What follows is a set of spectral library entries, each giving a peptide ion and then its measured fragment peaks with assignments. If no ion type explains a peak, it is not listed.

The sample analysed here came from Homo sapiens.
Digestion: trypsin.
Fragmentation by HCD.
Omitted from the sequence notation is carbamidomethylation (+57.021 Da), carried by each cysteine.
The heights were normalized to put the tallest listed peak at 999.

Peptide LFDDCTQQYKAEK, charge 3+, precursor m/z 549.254
mz 101.071, rel_int 48, ann Imm-Q
mz 120.080, rel_int 999, ann Imm-F
mz 129.102, rel_int 157, ann y1-H2O
mz 130.086, rel_int 73, ann y1-NH3
mz 133.043, rel_int 71, ann Imm-C(cam)
mz 136.075, rel_int 62, ann Imm-Y
mz 147.112, rel_int 125, ann y1
mz 231.060, rel_int 36, ann internal-DD
mz 233.164, rel_int 391, ann a2
mz 235.106, rel_int 38, ann internal-FD-CO
mz 258.145, rel_int 66, ann y2-H2O
mz 261.158, rel_int 73, ann b2
mz 263.099, rel_int 25, ann internal-FD
mz 276.155, rel_int 60, ann y2
mz 347.191, rel_int 124, ann y3
mz 348.188, rel_int 41, ann a3
mz 378.128, rel_int 38, ann internal-FDD
mz 391.091, rel_int 23, ann internal-DDC
mz 475.285, rel_int 81, ann y4
mz 569.762, rel_int 18, ann y9-NH3^2+
mz 578.273, rel_int 91, ann y9^2+
mz 635.787, rel_int 118, ann y10^2+
mz 638.353, rel_int 100, ann y5
mz 684.295, rel_int 21, ann y11-H2O^2+
mz 684.788, rel_int 47, ann y11-NH3^2+
mz 693.300, rel_int 358, ann y11^2+
mz 749.379, rel_int 41, ann y6-NH3
mz 758.320, rel_int 45, ann y12-NH3^2+
mz 766.403, rel_int 76, ann y6
mz 766.834, rel_int 215, ann y12^2+
mz 877.436, rel_int 38, ann y7-NH3
mz 894.461, rel_int 59, ann y7
Assignment confidence: 99%

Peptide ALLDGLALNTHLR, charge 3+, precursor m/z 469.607
mz 143.117, rel_int 88, ann internal-GL-CO
mz 157.133, rel_int 999, ann a2
mz 171.112, rel_int 51, ann internal-GL
mz 173.055, rel_int 24, ann internal-DG
mz 175.118, rel_int 118, ann y1
mz 185.127, rel_int 414, ann b2
mz 201.123, rel_int 79, ann internal-LD-CO
mz 229.117, rel_int 93, ann internal-LD
mz 242.148, rel_int 89, ann internal-GLA
mz 286.138, rel_int 401, ann internal-LDG
mz 288.202, rel_int 59, ann y2
mz 357.175, rel_int 141, ann internal-DGLA
mz 377.221, rel_int 47, ann y6^2+
mz 399.220, rel_int 39, ann internal-LLDG
mz 403.736, rel_int 16, ann y7-H2O^2+
mz 412.740, rel_int 155, ann y7^2+
mz 425.257, rel_int 58, ann y3
mz 497.791, rel_int 111, ann y9^2+
mz 526.305, rel_int 143, ann y4
mz 546.294, rel_int 24, ann y10-H2O^2+
mz 555.303, rel_int 106, ann y10^2+
mz 555.804, rel_int 107, ann y10^2+ iso1
mz 611.849, rel_int 85, ann y11^2+
mz 623.326, rel_int 59, ann y5-NH3
mz 636.367, rel_int 192, ann b7-H2O
mz 640.348, rel_int 441, ann y5
mz 736.405, rel_int 42, ann y6-NH3
mz 749.448, rel_int 47, ann b8-H2O
mz 753.431, rel_int 392, ann y6
mz 806.452, rel_int 15, ann y7-H2O
mz 807.444, rel_int 46, ann y7-NH3
mz 824.469, rel_int 593, ann y7
mz 937.548, rel_int 20, ann y8
mz 994.578, rel_int 89, ann y9
mz 1109.600, rel_int 57, ann y10
Assignment confidence: 99%

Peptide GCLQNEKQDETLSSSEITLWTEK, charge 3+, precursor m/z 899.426
mz 101.071, rel_int 198, ann Imm-Q
mz 102.055, rel_int 76, ann Imm-E
mz 129.102, rel_int 269, ann y1-H2O
mz 130.085, rel_int 84, ann y1-NH3
mz 147.112, rel_int 157, ann y1
mz 159.091, rel_int 88, ann Imm-W
mz 187.143, rel_int 114, ann internal-TL-CO
mz 190.063, rel_int 96, ann a2
mz 201.123, rel_int 92, ann internal-LS
mz 215.137, rel_int 138, ann internal-TL
mz 217.080, rel_int 132, ann internal-SE
mz 218.058, rel_int 518, ann b2
mz 242.148, rel_int 109, ann internal-LQ
mz 244.092, rel_int 81, ann internal-NE
mz 245.075, rel_int 79, ann internal-DE
mz 258.143, rel_int 109, ann y2-H2O
mz 276.154, rel_int 104, ann y2
mz 331.141, rel_int 229, ann b3
mz 373.133, rel_int 89, ann internal-QDE
mz 377.201, rel_int 620, ann y3
mz 391.144, rel_int 44, ann internal-SSSE
mz 459.199, rel_int 90, ann b4
mz 501.231, rel_int 79, ann internal-EKQD
mz 537.235, rel_int 113, ann b9^2+
mz 545.273, rel_int 101, ann y4-H2O
mz 563.280, rel_int 770, ann y4
mz 601.756, rel_int 99, ann b10^2+
mz 643.268, rel_int 242, ann b11-H2O^2+
mz 643.771, rel_int 340, ann b11-NH3^2+
mz 652.278, rel_int 243, ann b11^2+
mz 676.362, rel_int 345, ann y5
mz 685.259, rel_int 94, ann b6-NH3
mz 699.813, rel_int 111, ann b12-H2O^2+
mz 702.276, rel_int 131, ann b6
mz 743.329, rel_int 103, ann b13-H2O^2+
mz 743.822, rel_int 130, ann b13-NH3^2+
mz 777.410, rel_int 777, ann y6
mz 830.357, rel_int 97, ann b15-H2O^2+
mz 890.496, rel_int 519, ann y7
mz 940.422, rel_int 78, ann b8-H2O
mz 941.410, rel_int 43, ann b8-NH3
mz 958.439, rel_int 169, ann b8
mz 1019.535, rel_int 346, ann y8
mz 1073.466, rel_int 133, ann b9
mz 1106.570, rel_int 531, ann y9
mz 1193.602, rel_int 728, ann y10
mz 1202.503, rel_int 210, ann b10
mz 1262.628, rel_int 152, ann y11-H2O
mz 1263.612, rel_int 91, ann y11-NH3
mz 1280.632, rel_int 999, ann y11
mz 1285.531, rel_int 113, ann b11-H2O
mz 1286.528, rel_int 115, ann b11-NH3
mz 1303.547, rel_int 198, ann b11
mz 1393.710, rel_int 147, ann y12
mz 1416.630, rel_int 174, ann b12
mz 1494.760, rel_int 44, ann y13
mz 1503.664, rel_int 92, ann b13
Assignment confidence: 99%

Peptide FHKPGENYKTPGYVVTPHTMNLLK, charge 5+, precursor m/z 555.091
mz 102.055, rel_int 240, ann Imm-E
mz 110.071, rel_int 604, ann Imm-H
mz 120.080, rel_int 899, ann Imm-F
mz 129.102, rel_int 573, ann y1-H2O
mz 130.086, rel_int 321, ann y1-NH3
mz 136.075, rel_int 999, ann Imm-Y
mz 147.112, rel_int 397, ann y1
mz 257.138, rel_int 162, ann a2
mz 285.133, rel_int 797, ann b2
mz 318.143, rel_int 125, ann internal-PGY
mz 413.228, rel_int 165, ann b3
mz 417.211, rel_int 113, ann internal-PGYV
mz 428.737, rel_int 175, ann y7^2+
mz 477.264, rel_int 507, ann y8^2+
mz 507.246, rel_int 141, ann b13^3+
mz 523.950, rel_int 155, ann y14^3+
mz 524.286, rel_int 177, ann y14^3+ iso1
mz 527.789, rel_int 181, ann y9^2+
mz 551.281, rel_int 143, ann b9^2+
mz 551.479, rel_int 126, ann parent-H2O^5+
mz 577.322, rel_int 154, ann y10^2+
mz 618.357, rel_int 194, ann y5
mz 719.411, rel_int 344, ann y6
mz 760.365, rel_int 287, ann b13^2+
mz 785.419, rel_int 114, ann y14^2+
mz 809.899, rel_int 122, ann b14^2+
mz 810.393, rel_int 176, ann b7
mz 856.458, rel_int 135, ann y7
mz 953.518, rel_int 380, ann y8
mz 1054.560, rel_int 147, ann y9
Assignment confidence: 99%